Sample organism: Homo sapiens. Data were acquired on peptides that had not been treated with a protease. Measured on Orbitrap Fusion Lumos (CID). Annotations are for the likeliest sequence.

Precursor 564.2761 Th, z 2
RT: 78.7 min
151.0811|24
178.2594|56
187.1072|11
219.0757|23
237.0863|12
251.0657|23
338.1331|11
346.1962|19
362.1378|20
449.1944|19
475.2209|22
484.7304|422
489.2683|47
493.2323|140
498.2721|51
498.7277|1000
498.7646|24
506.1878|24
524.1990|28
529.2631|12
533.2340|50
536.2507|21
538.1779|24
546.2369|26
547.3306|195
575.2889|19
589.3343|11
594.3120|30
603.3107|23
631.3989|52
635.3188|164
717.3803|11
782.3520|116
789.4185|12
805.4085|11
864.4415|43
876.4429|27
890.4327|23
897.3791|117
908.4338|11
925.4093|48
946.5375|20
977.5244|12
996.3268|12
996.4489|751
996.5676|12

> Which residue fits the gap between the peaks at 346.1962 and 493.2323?
Delta = 147.0361; match: methionine (M) with oxidation (residue mass 147.0354).

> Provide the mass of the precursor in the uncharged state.
It is 1126.538 Da, since (m/z − 1.00728) × 2 gives that value.

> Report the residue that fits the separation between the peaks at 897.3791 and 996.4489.
Observed difference: 99.0698. Matching residue: valine (V). Residue mass: 99.0684.

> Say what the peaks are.
346.20  y3
493.23  y4
536.25  b4
635.32  b5
782.35  b6
897.38  b7
996.45  b8
475.22  y4-H2O
362.14  internal VM(ox)D

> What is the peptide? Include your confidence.
FPQYVM(ox)DVL, probability 99%

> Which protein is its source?
Probable ATP-dependent RNA helicase DDX17 (DDX17, Q92841), residues 178 to 186.